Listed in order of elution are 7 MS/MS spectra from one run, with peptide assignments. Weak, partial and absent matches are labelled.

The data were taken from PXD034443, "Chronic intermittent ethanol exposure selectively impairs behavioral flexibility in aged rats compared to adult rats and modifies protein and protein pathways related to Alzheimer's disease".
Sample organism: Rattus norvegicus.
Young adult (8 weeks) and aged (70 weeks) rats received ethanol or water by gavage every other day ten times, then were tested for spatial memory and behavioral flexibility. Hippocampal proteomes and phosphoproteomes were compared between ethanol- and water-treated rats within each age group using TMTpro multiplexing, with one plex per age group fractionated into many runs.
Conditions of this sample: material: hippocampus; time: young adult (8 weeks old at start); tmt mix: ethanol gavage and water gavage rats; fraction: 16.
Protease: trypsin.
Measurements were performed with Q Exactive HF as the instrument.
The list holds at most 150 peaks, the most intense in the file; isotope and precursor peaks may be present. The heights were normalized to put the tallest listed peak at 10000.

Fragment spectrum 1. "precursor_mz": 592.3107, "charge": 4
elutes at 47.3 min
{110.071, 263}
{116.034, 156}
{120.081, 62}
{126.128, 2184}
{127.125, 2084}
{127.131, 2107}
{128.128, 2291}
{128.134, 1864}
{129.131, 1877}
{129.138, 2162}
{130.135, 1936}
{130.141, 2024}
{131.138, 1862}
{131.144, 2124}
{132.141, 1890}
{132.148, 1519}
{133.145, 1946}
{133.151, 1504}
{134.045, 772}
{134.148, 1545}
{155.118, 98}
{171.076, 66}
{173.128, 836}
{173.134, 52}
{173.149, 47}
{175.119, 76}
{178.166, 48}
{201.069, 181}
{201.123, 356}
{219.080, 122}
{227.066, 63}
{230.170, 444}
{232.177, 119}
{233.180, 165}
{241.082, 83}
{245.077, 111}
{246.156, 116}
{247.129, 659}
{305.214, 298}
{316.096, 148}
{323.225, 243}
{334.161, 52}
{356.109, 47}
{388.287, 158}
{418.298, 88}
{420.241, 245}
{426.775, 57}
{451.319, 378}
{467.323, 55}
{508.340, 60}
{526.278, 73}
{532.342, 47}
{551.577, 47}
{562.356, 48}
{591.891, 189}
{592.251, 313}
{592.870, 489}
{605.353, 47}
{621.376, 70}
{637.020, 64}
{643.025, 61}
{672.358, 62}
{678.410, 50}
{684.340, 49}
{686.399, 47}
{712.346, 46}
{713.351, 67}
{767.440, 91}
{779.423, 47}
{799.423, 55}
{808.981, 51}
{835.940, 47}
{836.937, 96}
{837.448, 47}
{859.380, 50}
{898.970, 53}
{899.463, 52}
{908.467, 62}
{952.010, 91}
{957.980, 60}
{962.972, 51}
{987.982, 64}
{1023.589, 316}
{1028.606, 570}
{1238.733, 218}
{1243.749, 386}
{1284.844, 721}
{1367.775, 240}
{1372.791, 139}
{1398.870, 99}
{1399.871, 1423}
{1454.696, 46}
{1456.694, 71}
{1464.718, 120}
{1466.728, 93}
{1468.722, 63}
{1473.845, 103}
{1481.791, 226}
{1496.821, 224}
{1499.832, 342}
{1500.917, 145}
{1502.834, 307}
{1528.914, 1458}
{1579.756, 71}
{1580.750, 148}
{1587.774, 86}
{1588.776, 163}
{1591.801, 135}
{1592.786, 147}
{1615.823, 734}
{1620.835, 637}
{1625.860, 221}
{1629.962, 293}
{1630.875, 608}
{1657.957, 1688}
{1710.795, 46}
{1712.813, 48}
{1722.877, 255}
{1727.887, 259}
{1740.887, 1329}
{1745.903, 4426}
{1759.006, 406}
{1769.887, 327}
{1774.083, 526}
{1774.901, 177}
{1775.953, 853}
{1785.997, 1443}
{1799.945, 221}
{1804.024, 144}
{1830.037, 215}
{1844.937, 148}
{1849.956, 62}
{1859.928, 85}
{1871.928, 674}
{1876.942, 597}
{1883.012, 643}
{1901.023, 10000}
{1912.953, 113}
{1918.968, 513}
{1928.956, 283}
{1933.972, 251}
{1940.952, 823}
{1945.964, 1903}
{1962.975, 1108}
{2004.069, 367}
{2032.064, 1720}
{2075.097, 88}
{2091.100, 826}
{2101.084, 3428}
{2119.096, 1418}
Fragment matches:
  247.129 y2 +LD
  334.161 y3 +S
  420.241 b1 +(+304.21)-D
  426.775 b2^2 +K(+304.21)
  1284.844 b3 +K(+304.21)
  1399.871 b4 +D
  1528.914 b5 +E
  1657.957 b6 +E
  116.034 y1-H2O
  1500.917 a5
  1629.962 a6
  305.214 tag ion
  126.128 tag reporter
  127.125 tag reporter
  127.131 tag reporter
  128.128 tag reporter
  128.134 tag reporter
  129.131 tag reporter
  129.138 tag reporter
  130.135 tag reporter
  130.141 tag reporter
  131.138 tag reporter
  131.144 tag reporter
  132.141 tag reporter
  132.148 tag reporter
  133.145 tag reporter
  133.151 tag reporter
  134.148 tag reporter
Proposed peptide: (+304.21)-DK(+304.21)K(+304.21)DEEEDMSLD (confidence 0.90)

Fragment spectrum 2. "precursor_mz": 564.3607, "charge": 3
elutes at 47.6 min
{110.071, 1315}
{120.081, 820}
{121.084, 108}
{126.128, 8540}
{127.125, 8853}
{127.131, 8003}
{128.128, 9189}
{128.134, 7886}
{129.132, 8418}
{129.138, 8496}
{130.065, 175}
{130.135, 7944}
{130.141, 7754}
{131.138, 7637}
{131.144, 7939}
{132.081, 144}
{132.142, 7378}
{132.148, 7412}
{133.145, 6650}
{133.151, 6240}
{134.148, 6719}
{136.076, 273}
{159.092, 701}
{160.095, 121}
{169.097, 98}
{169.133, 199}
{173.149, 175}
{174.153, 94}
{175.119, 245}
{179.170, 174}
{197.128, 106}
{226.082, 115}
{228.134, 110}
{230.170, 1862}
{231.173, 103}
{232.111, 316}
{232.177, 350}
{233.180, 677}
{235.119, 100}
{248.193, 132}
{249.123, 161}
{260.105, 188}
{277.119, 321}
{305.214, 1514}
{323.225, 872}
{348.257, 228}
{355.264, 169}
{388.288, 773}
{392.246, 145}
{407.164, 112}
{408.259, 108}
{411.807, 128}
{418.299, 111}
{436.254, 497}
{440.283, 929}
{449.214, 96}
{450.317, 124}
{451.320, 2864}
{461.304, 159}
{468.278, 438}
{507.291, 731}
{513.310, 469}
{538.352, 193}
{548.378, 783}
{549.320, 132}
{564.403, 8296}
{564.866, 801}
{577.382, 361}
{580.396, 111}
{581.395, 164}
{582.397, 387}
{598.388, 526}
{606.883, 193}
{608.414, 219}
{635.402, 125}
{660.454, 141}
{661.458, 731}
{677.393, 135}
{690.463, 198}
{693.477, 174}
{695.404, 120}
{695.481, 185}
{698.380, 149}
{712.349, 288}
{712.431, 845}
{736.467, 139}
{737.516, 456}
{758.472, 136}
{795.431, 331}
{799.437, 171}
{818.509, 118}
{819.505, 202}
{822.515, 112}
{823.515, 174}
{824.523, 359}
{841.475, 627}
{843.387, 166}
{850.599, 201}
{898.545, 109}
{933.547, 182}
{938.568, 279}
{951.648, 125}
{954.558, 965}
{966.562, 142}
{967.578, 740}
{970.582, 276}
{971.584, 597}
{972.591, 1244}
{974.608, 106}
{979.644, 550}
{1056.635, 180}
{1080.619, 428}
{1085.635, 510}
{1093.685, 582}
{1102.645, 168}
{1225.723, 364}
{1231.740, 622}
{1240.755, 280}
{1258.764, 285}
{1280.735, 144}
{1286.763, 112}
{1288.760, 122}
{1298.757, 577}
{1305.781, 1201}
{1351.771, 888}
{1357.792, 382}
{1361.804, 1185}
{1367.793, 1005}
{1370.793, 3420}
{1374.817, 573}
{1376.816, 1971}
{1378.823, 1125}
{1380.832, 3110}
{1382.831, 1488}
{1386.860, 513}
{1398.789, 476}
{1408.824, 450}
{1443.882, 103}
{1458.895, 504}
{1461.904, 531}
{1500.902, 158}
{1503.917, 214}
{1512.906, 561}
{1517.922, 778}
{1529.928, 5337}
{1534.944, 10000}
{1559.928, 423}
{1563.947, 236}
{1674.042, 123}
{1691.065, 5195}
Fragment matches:
  451.320 y1 +K(+304.21)
  598.388 y2 +F
  841.475 y5 +GEG
  954.558 y6 +L
  737.516 b1 +(+304.21)-K(+304.21)
  850.599 b2 +L
  1093.685 b5 +GEG
  1240.755 b6 +F
  1691.065 prec
  120.081 immonium F
  305.214 tag ion
  126.128 tag reporter
  127.125 tag reporter
  127.131 tag reporter
  128.128 tag reporter
  128.134 tag reporter
  129.132 tag reporter
  129.138 tag reporter
  130.135 tag reporter
  130.141 tag reporter
  131.138 tag reporter
  131.144 tag reporter
  132.142 tag reporter
  132.148 tag reporter
  133.145 tag reporter
  133.151 tag reporter
  134.148 tag reporter
  121.084 immonium F 13C
Proposed peptide: (+304.21)-K(+304.21)LGEGFK(+304.21) (confidence 0.65) or (+304.21)-K(+304.21)LEGGFK(+304.21) (confidence 0.10)
The order of two neighbouring residues is in doubt.

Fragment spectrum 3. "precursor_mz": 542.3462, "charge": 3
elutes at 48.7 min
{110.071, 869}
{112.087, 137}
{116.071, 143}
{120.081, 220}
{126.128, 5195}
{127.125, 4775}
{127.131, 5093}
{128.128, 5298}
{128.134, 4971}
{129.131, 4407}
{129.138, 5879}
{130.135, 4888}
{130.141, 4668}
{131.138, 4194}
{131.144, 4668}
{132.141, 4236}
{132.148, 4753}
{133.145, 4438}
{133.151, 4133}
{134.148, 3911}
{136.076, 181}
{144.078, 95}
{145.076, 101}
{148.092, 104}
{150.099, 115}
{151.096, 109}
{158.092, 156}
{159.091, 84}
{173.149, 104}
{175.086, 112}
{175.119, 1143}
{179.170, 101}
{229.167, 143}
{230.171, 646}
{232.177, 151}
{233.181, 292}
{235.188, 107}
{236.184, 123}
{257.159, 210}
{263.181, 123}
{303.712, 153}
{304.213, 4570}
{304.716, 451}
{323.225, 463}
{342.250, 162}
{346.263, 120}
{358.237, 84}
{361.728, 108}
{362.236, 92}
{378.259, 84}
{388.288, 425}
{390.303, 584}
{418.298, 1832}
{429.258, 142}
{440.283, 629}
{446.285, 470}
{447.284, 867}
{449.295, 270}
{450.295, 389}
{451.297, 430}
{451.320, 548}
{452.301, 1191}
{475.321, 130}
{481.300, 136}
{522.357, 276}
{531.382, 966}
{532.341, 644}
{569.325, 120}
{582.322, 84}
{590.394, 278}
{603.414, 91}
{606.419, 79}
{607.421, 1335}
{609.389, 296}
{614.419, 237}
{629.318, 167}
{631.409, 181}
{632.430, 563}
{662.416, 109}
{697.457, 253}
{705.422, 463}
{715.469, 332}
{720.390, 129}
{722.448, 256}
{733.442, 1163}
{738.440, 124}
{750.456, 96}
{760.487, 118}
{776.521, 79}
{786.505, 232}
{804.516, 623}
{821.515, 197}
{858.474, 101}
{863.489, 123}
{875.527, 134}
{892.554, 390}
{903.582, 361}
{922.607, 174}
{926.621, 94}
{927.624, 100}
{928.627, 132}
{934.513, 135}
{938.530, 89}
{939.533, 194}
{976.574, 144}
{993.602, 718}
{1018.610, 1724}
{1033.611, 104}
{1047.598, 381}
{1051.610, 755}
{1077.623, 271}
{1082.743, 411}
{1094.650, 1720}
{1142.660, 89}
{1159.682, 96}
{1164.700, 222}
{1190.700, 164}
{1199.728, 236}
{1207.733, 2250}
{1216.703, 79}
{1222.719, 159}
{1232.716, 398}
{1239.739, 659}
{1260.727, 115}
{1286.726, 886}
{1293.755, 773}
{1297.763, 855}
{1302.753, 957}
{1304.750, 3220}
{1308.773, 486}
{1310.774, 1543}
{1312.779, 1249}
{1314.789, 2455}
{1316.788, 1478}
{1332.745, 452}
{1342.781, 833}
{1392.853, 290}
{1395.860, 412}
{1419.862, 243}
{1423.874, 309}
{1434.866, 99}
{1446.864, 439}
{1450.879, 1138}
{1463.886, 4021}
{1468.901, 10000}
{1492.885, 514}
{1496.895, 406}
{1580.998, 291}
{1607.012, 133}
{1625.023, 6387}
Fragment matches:
  175.119 y1 +R
  607.421 y2 +K(+304.21)
  304.213 y2^2
  722.448 y3 +D
  361.728 y3^2
  821.515 y4 +V
  892.554 y5 +A
  993.602 y6 +T
  1094.650 y7 +T
  1207.733 y8 +I
  418.298 b1 +(+304.21)-I
  531.382 b2 +I
  632.430 b3 +T
  804.516 b5 +TA
  903.582 b6 +V
  1018.610 b7 +D
  158.092 y1-NH3
  590.394 y2-NH3
  705.422 y3-NH3
  875.527 y5-NH3
  976.574 y6-NH3
  1077.623 y7-NH3
  1190.700 y8-NH3
  614.419 b3-H2O
  715.469 b4-H2O
  786.505 b5-H2O
  390.303 a1
  776.521 a5
  1625.023 prec
  112.087 immonium R-NH3
  126.128 tag reporter
  127.125 tag reporter
  127.131 tag reporter
  128.128 tag reporter
  128.134 tag reporter
  129.131 tag reporter
  129.138 tag reporter
  130.135 tag reporter
  130.141 tag reporter
  131.138 tag reporter
  131.144 tag reporter
  132.141 tag reporter
  132.148 tag reporter
  133.145 tag reporter
  133.151 tag reporter
  134.148 tag reporter
  304.716 y2^2 13C
Proposed peptide: (+304.21)-IITTAVDK(+304.21)R (confidence 0.99)

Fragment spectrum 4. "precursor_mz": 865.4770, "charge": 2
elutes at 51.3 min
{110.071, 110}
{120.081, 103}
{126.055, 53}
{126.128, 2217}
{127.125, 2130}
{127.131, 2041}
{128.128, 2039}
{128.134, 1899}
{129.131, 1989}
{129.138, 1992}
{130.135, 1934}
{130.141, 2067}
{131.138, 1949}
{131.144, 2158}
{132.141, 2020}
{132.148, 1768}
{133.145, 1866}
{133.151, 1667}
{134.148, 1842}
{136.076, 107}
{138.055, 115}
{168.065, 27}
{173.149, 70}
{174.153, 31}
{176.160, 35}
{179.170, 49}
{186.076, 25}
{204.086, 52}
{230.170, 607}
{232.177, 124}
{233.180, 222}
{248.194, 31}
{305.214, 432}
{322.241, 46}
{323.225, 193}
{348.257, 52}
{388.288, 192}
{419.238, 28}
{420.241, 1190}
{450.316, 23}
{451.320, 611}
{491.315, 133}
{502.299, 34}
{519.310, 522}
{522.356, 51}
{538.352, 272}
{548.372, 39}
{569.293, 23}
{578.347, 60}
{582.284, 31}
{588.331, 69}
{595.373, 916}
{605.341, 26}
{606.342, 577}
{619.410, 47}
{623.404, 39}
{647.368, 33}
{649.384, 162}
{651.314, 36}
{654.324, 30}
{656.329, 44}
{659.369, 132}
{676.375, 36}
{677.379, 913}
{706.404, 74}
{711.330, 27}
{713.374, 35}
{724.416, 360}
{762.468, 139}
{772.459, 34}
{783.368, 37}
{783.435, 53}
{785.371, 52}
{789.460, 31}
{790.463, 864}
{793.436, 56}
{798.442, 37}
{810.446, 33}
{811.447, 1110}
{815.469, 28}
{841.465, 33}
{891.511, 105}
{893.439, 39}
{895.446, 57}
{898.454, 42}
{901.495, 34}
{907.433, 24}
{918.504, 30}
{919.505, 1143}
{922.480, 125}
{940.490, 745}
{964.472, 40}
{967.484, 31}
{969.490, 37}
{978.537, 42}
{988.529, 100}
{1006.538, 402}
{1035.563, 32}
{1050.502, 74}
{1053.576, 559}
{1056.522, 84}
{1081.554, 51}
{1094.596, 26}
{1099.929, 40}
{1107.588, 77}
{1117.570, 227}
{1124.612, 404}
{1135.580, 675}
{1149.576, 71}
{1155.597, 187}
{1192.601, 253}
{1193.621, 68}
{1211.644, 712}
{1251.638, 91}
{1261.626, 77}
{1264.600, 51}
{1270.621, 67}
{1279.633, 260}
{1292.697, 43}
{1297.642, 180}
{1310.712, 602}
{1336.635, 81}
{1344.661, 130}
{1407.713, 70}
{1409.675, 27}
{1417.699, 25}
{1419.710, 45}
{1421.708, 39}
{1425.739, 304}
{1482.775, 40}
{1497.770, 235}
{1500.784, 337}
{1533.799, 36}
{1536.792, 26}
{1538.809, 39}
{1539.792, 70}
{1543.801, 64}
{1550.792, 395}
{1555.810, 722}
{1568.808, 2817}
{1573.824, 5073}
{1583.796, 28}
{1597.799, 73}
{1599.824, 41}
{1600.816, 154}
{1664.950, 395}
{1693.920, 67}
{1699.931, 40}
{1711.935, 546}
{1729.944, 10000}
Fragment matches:
  451.320 y1 +K(+304.21)
  538.352 y2 +S
  595.373 y3 +G
  724.416 y4 +E
  811.447 y5 +S
  940.490 y6 +E
  1053.576 y7 +L
  1124.612 y8 +A
  1211.644 y9 +S
  1310.712 y10 +V
  420.241 b1 +(+304.21)-D
  519.310 b2 +V
  606.342 b3 +S
  677.379 b4 +A
  790.463 b5 +L
  919.505 b6 +E
  1006.538 b7 +S
  1135.580 b8 +E
  1192.601 b9 +G
  1279.633 b10 +S
  706.404 y4-H2O
  793.436 y5-H2O
  922.480 y6-H2O
  1035.563 y7-H2O
  1107.588 y8-NH3
  1292.697 y10-H2O
  588.331 b3-H2O
  659.369 b4-H2O
  772.459 b5-H2O
  901.495 b6-H2O
  988.529 b7-H2O
  1117.570 b8-H2O
  1261.626 b10-H2O
  491.315 a2
  578.347 a3
  649.384 a4
  762.468 a5
  891.511 a6
  978.537 a7
  1251.638 a10
  1729.944 prec
  305.214 tag ion
  126.128 tag reporter
  127.125 tag reporter
  127.131 tag reporter
  128.128 tag reporter
  128.134 tag reporter
  129.131 tag reporter
  129.138 tag reporter
  130.135 tag reporter
  130.141 tag reporter
  131.138 tag reporter
  131.144 tag reporter
  132.141 tag reporter
  132.148 tag reporter
  133.145 tag reporter
  133.151 tag reporter
  134.148 tag reporter
Proposed peptide: (+304.21)-DVSALESEGSK(+304.21) (confidence 0.99)

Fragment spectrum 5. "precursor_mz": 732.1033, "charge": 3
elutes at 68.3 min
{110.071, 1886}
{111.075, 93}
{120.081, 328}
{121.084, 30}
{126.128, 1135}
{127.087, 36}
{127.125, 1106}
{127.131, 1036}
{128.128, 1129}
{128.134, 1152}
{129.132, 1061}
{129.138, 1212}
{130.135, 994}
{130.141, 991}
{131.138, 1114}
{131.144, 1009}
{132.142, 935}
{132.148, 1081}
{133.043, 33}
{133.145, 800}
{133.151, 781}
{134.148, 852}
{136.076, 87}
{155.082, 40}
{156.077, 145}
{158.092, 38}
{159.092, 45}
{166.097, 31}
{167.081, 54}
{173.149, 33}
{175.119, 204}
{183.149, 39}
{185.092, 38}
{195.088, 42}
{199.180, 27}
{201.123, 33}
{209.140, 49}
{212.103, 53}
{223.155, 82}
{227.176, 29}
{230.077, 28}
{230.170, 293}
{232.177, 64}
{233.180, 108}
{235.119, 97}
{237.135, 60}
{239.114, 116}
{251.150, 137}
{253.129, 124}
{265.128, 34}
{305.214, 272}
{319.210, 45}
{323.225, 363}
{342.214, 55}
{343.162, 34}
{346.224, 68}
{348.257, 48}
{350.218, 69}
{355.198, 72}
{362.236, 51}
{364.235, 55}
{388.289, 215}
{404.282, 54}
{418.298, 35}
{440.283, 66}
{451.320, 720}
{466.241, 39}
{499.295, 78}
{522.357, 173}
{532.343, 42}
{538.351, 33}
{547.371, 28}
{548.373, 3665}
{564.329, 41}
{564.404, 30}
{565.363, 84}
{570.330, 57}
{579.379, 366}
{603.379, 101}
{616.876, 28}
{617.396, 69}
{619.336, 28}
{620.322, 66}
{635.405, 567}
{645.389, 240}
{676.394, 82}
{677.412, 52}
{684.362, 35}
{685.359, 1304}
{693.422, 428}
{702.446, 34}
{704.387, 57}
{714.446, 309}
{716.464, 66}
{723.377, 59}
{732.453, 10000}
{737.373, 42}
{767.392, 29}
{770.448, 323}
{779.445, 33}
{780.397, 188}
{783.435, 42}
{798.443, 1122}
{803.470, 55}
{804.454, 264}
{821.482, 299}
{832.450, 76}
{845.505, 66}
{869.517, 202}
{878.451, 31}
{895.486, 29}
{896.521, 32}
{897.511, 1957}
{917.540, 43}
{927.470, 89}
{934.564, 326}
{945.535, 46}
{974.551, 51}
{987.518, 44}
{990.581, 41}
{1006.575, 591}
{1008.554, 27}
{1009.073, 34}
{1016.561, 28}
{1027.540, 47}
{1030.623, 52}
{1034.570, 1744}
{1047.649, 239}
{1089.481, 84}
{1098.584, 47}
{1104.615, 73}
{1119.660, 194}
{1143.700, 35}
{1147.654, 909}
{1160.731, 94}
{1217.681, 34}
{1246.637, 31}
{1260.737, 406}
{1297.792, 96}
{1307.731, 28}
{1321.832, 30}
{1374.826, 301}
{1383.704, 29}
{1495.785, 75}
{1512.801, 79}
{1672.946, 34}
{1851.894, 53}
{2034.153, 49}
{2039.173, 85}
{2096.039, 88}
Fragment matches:
  451.320 y1 +K(+304.21)
  522.357 y2 +A
  579.379 y3 +G
  693.422 y4 +N
  821.482 y5 +Q
  934.564 y6 +L
  1047.649 y7 +L
  1160.731 y8 +L
  1297.792 y9 +H
  362.236 b1 +(+304.21)-G
  499.295 b2 +H
  570.330 b3 +A
  685.359 b4 +D
  798.443 b5 +I
  897.511 b6 +V
  1034.570 b7 +H
  1147.654 b8 +L
  1260.737 b9 +L
  1672.946 b13
  676.394 y4-NH3
  804.454 y5-NH3
  917.540 y6-NH3
  1030.623 y7-NH3
  1143.700 y8-NH3
  1016.561 b7-H2O
  770.448 a5
  869.517 a6
  1006.575 a7
  1119.660 a8
  199.180 LL-CO internal
  209.140 VH-CO internal
  223.155 HL-CO internal
  227.176 LL internal
  237.135 VH internal
  251.150 HL internal
  350.218 IVH internal
  364.235 HLL internal
  110.071 immonium H
  305.214 tag ion
  126.128 tag reporter
  127.125 tag reporter
  127.131 tag reporter
  128.128 tag reporter
  128.134 tag reporter
  129.132 tag reporter
  129.138 tag reporter
  130.135 tag reporter
  130.141 tag reporter
  131.138 tag reporter
  131.144 tag reporter
  132.142 tag reporter
  132.148 tag reporter
  133.145 tag reporter
  133.151 tag reporter
  134.148 tag reporter
  111.075 immonium H 13C
Proposed peptide: (+304.21)-GHADIVHLLLQNGAK(+304.21) (confidence 0.99)

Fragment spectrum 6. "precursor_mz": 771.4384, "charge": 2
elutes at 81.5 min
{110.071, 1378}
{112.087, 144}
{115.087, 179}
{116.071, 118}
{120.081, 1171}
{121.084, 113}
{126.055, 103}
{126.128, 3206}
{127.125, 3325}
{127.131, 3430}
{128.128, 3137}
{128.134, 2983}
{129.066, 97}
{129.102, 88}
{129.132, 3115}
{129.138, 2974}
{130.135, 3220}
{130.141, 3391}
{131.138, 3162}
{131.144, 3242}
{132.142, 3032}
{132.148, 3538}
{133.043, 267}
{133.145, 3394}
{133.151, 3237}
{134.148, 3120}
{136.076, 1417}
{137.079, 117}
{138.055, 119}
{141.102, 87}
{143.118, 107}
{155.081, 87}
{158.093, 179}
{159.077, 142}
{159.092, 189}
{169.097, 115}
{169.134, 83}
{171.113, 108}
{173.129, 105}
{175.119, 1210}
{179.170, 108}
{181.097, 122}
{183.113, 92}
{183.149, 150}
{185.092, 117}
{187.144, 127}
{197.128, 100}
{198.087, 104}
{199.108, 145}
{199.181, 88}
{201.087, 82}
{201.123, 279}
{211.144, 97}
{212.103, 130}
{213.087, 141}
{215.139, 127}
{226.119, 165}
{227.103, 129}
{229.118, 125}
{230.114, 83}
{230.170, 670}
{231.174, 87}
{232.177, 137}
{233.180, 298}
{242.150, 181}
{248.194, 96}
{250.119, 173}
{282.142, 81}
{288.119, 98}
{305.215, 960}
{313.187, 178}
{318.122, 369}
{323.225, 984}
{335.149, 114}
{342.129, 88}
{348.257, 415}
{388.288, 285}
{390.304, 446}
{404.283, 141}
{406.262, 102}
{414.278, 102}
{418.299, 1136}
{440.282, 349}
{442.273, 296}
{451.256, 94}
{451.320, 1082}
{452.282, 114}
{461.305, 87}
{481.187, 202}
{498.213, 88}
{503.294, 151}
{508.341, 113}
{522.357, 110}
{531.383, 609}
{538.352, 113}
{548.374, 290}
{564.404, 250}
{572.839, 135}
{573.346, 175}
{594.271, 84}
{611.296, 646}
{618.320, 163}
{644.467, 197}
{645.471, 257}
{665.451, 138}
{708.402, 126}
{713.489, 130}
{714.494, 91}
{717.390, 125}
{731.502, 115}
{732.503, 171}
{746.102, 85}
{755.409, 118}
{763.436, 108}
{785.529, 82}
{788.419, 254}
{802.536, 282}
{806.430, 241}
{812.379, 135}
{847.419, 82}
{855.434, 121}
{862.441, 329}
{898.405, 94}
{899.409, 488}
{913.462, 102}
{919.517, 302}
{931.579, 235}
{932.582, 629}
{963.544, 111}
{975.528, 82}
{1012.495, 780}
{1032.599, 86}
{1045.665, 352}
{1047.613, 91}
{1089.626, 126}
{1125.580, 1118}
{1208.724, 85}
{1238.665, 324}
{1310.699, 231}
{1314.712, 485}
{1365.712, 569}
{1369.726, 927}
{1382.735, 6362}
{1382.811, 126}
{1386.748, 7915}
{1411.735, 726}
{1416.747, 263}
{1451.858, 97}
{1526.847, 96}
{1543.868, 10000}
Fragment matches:
  175.119 y1 +R
  335.149 y2 +C(+57.02)
  498.213 y3 +Y
  611.296 y4 +L
  898.405 y7 +SAE
  418.299 b1 +(+304.21)-L
  531.383 b2 +L
  644.467 b3 +L
  731.502 b4 +S
  802.536 b5 +A
  931.579 b6 +E
  158.093 y1-NH3
  318.122 y2-NH3
  481.187 y3-NH3
  594.271 y4-NH3
  713.489 b4-H2O
  390.304 a1
  112.087 immonium R-NH3
  133.043 immonium C(cam)
  136.076 immonium Y
  305.215 tag ion
  126.128 tag reporter
  127.125 tag reporter
  127.131 tag reporter
  128.128 tag reporter
  128.134 tag reporter
  129.132 tag reporter
  129.138 tag reporter
  130.135 tag reporter
  130.141 tag reporter
  131.138 tag reporter
  131.144 tag reporter
  132.142 tag reporter
  132.148 tag reporter
  133.145 tag reporter
  133.151 tag reporter
  134.148 tag reporter
  137.079 immonium Y 13C
  714.494 b4-H2O 13C
Proposed peptide: (+304.21)-LLLSAELYC(+57.02)R (confidence 0.90)

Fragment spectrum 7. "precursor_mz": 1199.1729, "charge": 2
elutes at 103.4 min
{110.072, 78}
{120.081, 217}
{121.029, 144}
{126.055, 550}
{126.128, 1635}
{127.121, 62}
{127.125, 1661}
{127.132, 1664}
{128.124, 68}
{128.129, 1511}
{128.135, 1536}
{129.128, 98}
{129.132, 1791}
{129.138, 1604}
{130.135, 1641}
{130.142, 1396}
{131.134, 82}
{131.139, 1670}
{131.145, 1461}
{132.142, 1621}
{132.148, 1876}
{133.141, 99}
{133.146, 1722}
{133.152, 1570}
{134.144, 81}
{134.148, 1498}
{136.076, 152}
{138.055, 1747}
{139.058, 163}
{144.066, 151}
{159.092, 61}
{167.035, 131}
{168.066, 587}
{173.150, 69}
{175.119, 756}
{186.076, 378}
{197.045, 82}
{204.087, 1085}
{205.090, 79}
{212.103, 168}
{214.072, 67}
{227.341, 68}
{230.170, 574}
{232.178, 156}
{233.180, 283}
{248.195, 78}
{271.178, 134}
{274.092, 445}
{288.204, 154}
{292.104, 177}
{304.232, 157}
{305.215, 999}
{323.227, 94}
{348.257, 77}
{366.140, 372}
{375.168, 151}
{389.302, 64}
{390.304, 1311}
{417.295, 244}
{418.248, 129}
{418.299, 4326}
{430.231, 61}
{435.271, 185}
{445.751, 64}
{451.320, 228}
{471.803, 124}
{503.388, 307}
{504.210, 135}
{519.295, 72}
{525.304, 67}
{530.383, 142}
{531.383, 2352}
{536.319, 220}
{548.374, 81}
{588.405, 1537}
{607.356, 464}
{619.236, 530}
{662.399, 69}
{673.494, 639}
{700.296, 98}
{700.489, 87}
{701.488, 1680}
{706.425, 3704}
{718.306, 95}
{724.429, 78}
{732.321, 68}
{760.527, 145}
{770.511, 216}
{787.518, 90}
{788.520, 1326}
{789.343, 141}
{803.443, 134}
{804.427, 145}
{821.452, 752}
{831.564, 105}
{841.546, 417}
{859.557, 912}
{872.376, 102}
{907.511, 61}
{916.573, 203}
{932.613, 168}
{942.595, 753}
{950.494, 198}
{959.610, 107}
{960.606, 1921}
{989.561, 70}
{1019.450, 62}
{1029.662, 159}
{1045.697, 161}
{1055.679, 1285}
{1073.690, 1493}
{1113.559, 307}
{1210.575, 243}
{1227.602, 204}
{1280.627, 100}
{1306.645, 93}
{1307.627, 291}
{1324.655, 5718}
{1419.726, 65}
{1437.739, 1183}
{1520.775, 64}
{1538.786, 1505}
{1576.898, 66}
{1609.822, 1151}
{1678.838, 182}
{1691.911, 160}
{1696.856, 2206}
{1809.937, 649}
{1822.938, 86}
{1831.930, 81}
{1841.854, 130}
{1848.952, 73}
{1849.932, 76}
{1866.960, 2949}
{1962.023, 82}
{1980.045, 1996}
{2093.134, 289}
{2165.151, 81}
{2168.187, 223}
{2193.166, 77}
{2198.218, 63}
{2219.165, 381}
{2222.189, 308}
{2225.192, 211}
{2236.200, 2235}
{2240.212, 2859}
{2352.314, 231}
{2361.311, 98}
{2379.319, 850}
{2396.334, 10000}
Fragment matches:
  175.119 y1 +R
  288.204 y2 +L
  435.271 y3 +F
  536.319 y4 +T
  607.356 y5 +A
  706.425 y6 +V
  821.452 y7 +D
  950.494 y8 +E
  1113.559 y9 +Y
  1227.602 y10 +N
  1324.655 y11 +P
  1437.739 y12 +L
  1538.786 y13 +T
  1609.822 y14 +A
  1696.856 y15 +S
  1809.937 y16 +L
  1866.960 y17 +G
  1980.045 y18 +I
  418.299 b1 +(+304.21)-L
  531.383 b2 +I
  588.405 b3 +G
  701.488 b4 +L
  788.520 b5 +S
  859.557 b6 +A
  960.606 b7 +T
  1073.690 b8 +L
  1576.898 b12
  1691.911 b13 +D
  271.178 y2-NH3
  418.248 y3-NH3
  519.295 y4-NH3
  803.443 y7-H2O
  804.427 y7-NH3
  1210.575 y10-NH3
  1306.645 y11-H2O
  1307.627 y11-NH3
  1419.726 y12-H2O
  1520.775 y13-H2O
  1678.838 y15-H2O
  1848.952 y17-H2O
  1849.932 y17-NH3
  1962.023 y18-H2O
  770.511 b5-H2O
  841.546 b6-H2O
  942.595 b7-H2O
  1055.679 b8-H2O
  390.304 a1
  503.388 a2
  673.494 a4
  760.527 a5
  831.564 a6
  932.613 a7
  1045.697 a8
  212.103 PN internal
  375.168 PNY internal
  504.210 PNYE internal
  619.236 PNYED internal
  718.306 PNYEDV internal
  120.081 immonium F
  136.076 immonium Y
  305.215 tag ion
  126.128 tag reporter
  127.121 tag reporter
  127.125 tag reporter
  127.132 tag reporter
  128.124 tag reporter
  128.129 tag reporter
  128.135 tag reporter
  129.128 tag reporter
  129.132 tag reporter
  129.138 tag reporter
  130.135 tag reporter
  130.142 tag reporter
  131.134 tag reporter
  131.139 tag reporter
  131.145 tag reporter
  132.142 tag reporter
  132.148 tag reporter
  133.141 tag reporter
  133.146 tag reporter
  133.152 tag reporter
  134.144 tag reporter
  134.148 tag reporter
Proposed peptide: (+304.21)-LIGLSATLPNYEDVATFLR (confidence 0.99)